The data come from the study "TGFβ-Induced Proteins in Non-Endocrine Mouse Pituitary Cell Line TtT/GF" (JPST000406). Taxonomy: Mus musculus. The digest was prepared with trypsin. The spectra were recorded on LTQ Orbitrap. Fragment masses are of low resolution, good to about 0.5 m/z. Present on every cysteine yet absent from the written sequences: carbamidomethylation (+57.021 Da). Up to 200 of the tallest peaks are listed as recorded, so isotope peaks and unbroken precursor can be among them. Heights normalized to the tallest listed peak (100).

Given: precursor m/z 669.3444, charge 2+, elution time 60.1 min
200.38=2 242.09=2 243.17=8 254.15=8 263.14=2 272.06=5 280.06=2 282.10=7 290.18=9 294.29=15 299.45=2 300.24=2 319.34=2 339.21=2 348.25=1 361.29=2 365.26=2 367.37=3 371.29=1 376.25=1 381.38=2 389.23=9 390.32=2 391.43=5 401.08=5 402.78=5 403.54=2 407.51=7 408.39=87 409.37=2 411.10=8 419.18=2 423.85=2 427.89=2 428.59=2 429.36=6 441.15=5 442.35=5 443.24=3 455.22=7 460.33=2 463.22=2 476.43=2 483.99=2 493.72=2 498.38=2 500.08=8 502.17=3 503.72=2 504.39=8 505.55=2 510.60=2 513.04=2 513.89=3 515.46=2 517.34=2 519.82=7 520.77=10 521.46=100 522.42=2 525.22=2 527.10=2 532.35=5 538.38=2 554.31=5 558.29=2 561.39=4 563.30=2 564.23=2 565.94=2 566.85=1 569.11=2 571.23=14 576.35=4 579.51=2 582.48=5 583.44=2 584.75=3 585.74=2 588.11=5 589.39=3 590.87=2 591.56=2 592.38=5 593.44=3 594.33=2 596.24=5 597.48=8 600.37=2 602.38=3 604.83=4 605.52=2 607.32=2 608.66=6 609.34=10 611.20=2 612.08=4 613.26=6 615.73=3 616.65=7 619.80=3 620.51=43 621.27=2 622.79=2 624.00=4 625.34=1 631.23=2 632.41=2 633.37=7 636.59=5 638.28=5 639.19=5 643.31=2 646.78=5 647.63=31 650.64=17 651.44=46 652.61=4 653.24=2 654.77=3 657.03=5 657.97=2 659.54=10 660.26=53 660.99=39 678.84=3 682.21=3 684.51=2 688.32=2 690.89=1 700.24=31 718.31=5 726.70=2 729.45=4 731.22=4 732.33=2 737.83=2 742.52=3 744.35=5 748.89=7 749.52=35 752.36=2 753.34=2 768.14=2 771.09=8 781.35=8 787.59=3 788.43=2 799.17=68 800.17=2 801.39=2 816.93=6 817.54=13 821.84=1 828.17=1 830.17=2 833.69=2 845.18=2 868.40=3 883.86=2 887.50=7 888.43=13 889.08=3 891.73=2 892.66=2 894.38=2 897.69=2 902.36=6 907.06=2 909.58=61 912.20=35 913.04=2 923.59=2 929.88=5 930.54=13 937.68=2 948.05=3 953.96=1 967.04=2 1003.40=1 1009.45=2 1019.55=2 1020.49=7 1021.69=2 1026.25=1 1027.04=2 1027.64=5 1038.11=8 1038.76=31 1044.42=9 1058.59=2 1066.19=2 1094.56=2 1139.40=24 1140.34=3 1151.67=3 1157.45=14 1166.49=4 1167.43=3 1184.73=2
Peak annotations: 294.29: y2 +LR[+6.0201]; 408.39: y3 +N; 521.46: y4 +I; 620.51: y5 +V; 749.52: y6 +E; 909.58: y7 +C; 1038.76: y8 +E; 1151.67: y9 +I; 429.36: b4; 589.39: b5 +C; 718.31: b6 +E; 817.54: b7 +V; 930.54: b8 +I; 1044.42: b9 +N; 504.39: y4-NH3; 571.23: b5-H2O; 660.26: precursor-H2O²⁺; 409.37: y3 M+1; 505.55: y4-NH3 M+1; 522.42: y4 M+1
Rank 1: EGIECEVINLR[+6.0201]
Match confidence: almost certain
Chemical formula: C49[13C]6H94N16O20S; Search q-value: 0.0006; Protein match: Pyruvate dehydrogenase E1 component subunit beta, mitochondrial (Pdhb, Q9D051); Position in protein: 259-269; Organism: Mus musculus; Measured neutral mass: 1336.674 Da